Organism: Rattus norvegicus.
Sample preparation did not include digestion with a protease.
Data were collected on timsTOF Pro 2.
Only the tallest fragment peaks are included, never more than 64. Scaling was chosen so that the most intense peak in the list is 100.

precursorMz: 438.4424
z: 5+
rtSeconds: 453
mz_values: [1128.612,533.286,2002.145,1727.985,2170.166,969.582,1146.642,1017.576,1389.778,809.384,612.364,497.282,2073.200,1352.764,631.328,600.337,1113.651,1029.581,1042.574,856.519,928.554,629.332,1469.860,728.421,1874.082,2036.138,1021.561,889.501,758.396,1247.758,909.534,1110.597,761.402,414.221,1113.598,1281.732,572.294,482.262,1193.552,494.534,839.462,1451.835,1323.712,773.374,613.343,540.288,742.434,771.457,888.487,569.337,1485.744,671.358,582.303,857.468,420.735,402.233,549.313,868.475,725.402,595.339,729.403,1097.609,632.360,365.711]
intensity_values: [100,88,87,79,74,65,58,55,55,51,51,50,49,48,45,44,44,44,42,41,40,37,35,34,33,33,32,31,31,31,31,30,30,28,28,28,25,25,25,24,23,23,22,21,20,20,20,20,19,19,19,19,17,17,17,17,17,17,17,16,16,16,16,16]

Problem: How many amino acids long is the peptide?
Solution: The peptide has 18 residues.

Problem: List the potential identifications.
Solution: DAKKEVKKDEKKEVKKEE
Chance of being right: 99%
Alternatives: none

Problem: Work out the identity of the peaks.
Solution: y4 533.286; b5 572.294; b15³⁺ 595.339; y10²⁺ 631.328; y5 632.360; b6 671.358; y6 761.402; y7 889.501; b8-H2O 909.534; y15-H2O²⁺ 928.554; y8 1017.576; b9 1042.574; y9-H2O 1128.612; y9 1146.642; b11-H2O 1281.732; y11 1389.778; y14-H2O 1727.985; y15 1874.082; y16 2002.145; y17 2073.200

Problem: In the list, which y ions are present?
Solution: y4, y5, y6, y7, y8, y9, y10, y11, y15, y16 and y17.

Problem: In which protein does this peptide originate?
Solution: Microtubule-associated protein 1B (Map1b, P15205), residues 706 to 723.

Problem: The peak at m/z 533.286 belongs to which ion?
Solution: The peak at m/z 533.286 is the ion y4, which here means the last 4 residues (KKEE), charge 1+.